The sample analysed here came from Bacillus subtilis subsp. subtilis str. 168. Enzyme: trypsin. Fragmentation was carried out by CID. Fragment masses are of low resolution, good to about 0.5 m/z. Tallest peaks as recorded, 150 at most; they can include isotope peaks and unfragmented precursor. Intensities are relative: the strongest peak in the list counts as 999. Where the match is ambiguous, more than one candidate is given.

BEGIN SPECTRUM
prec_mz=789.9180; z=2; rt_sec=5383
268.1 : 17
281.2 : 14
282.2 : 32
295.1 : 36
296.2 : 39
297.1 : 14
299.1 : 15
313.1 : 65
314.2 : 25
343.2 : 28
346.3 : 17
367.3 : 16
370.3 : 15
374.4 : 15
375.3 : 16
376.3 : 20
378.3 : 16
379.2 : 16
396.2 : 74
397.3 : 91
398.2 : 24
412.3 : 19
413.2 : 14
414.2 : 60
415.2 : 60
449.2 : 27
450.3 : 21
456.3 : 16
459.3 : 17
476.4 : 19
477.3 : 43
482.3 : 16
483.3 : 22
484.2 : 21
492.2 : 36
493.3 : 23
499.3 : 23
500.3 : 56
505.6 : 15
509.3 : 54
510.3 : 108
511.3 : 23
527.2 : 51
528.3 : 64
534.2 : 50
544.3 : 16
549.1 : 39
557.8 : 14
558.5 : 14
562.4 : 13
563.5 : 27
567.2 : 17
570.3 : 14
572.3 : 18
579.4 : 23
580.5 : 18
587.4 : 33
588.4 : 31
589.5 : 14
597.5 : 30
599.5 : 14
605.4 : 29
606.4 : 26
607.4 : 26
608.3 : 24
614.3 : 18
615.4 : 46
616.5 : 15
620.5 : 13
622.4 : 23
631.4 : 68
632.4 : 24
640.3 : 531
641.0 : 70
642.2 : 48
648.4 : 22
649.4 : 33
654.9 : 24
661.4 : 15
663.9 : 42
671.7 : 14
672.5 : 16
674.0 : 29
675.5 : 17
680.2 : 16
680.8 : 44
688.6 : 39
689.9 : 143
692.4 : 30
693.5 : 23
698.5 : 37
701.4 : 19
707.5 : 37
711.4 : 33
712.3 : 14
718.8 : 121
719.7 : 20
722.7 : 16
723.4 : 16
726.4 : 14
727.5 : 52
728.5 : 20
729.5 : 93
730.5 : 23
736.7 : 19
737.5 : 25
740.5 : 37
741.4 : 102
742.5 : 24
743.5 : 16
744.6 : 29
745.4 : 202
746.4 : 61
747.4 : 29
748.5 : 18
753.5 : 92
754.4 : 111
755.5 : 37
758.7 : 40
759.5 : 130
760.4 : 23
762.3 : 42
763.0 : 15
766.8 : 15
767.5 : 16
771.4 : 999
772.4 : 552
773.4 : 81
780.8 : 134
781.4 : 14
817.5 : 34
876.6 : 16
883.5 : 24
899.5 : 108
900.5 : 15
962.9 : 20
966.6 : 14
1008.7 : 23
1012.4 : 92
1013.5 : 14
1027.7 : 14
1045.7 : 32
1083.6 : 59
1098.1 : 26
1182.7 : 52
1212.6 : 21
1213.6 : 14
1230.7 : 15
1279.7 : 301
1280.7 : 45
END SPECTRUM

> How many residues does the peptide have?
The peptide is 15 residues long.

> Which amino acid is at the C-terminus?
The residue is phenylalanine (F).

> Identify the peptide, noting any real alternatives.
VTVPVAIHLDHGSSF, 99%

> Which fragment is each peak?
b3-18 282.2 | y4 or b4 397.3 | y5 534.2 | y12(2+) 640.3 | y6 649.4 | y13(2+) 689.9 | y7 762.3 | p-18(2+) 780.8 | b8 817.5 | y8 899.5 | y8 13C 900.5 | y9 1012.4 | y9 13C 1013.5 | b10 1045.7 | y10 1083.6 | y12 1279.7 | y12 13C 1280.7

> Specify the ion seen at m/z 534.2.
Ion: y5. m/z: 534.2. Corresponds to the last 5 residues (HGSSF), charge 1+.